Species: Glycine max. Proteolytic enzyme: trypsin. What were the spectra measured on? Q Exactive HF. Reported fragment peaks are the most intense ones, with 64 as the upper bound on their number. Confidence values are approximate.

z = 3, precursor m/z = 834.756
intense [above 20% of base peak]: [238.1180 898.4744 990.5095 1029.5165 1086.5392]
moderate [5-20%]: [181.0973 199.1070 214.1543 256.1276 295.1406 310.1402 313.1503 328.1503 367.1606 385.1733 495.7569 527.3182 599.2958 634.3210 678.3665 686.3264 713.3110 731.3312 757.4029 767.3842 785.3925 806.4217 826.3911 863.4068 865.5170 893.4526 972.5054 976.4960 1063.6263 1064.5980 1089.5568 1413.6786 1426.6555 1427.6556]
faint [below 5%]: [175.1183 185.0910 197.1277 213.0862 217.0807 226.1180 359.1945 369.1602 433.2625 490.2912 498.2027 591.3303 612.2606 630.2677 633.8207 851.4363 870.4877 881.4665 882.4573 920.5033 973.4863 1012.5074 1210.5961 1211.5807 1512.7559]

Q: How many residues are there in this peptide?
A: 23 residues.

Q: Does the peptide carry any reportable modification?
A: No.

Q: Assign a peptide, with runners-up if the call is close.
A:
#1 FSLNHSVLMGPTEVPSQSTETIK, probability 99%

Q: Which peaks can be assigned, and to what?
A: 990.5095 [y9] | 898.4744 [b8] | 1029.5165 [b9] | 238.1180 [internal GPT-H2O] | 1086.5392 [b10] | 785.3925 [b7] | 495.7569 [y9 2+] | 893.4526 [y8] | 181.0973 [internal PT-H2O] | 767.3842 [b7-H2O] | 328.1503 [internal PTE] | 678.3665 [y6] | 686.3264 [b6] | 806.4217 [y7] | 1413.6786 [b13] | 310.1402 [internal PTE-H2O] | 599.2958 [b5] | 295.1406 [internal PSQ-H2O] | 972.5054 [y9-H2O] | 256.1276 [internal GPT] | 199.1070 [internal PT] | 313.1503 [internal PSQ] | 385.1733 [internal GPTE] | 757.4029 [a7] | 185.0910 [internal PS] | 490.2912 [y4] | 197.1277 [internal VP] | 1512.7559 [b14] | 973.4863 [y9-NH3] | 591.3303 [y5] | 630.2677 [internal PSQSTE] | 633.8207 [b12-H2O 2+]

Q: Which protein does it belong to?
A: Uncharacterized protein (LOC100816352, I1KQE2), residues 65 to 87; it is shared, with other genes numbering 2.

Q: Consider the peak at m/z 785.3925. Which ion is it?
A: m/z 785.3925: b7, the first 7 residues (FSLNHSV), charge 1+.

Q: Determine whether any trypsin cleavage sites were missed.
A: None were missed.

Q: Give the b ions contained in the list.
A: b5, b6, b7, b8, b9, b10, b13 and b14.